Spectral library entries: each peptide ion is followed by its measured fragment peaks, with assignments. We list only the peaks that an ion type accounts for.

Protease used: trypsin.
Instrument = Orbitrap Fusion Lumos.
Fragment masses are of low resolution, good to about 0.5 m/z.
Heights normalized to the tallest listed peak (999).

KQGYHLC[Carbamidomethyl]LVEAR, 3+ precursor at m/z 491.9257
246.18 267 y2
307.75 170 b5^2+
358.16 115 y3-17
364.48 99 b6^2+
375.27 148 y3
421.90 83 y7-18^2+
444.38 142 b7^2+
474.28 421 y4
477.45 88 b4
499.49 277 y8^2+
587.37 499 y5
597.31 200 b5-17
600.50 90 y10-18^2+
609.53 547 y10^2+
614.29 510 b5
673.55 373 y11^2+
727.46 109 b6
747.43 999 y6
860.54 448 y7
997.66 96 y8
Probability correct: 0.99

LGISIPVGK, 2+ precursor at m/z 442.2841
171.07 79 b2
204.17 99 y2
284.19 29 b3
303.28 22 y3
343.27 34 a4
353.24 98 b4-18
357.23 42 y7^2+
371.35 35 b4
382.25 61 y4-18
400.32 999 y4
513.36 153 y5
600.36 701 y6
713.47 231 y7
770.49 799 y8
Probability correct: 0.99

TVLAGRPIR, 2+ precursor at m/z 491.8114
173.11 385 a2
175.12 216 y1
201.14 298 b2
314.21 137 b3
385.34 216 y3 or b4
391.93 351 y7^2+
441.51 146 y8^2+
483.05 309 prec-18^2+
581.46 286 b6-17 or y5-17
598.35 251 y5 or b6
652.43 583 y6-17
669.47 176 y6
765.52 999 y7-17
766.40 95 y7-17 M+1
782.53 354 y7
783.41 46 y7 M+1
808.60 430 b8
Probability correct: 0.99

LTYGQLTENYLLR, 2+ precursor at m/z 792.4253
187.15 74 a2
215.21 60 b2
360.12 71 b3-18
401.33 71 y3
545.34 74 b5-18
563.35 71 b5
564.42 112 y4
676.48 115 b6
678.48 200 y5
679.61 55 y5 M+1
685.58 58 y11^2+
783.51 56 prec-18^2+
807.48 259 y6
908.59 999 y7
1004.56 65 y8-17
1021.62 710 y8
1131.76 78 y9-18
1149.69 251 y9
1189.74 125 y10-17
1206.70 779 y10
1369.79 525 y11
Probability correct: 0.99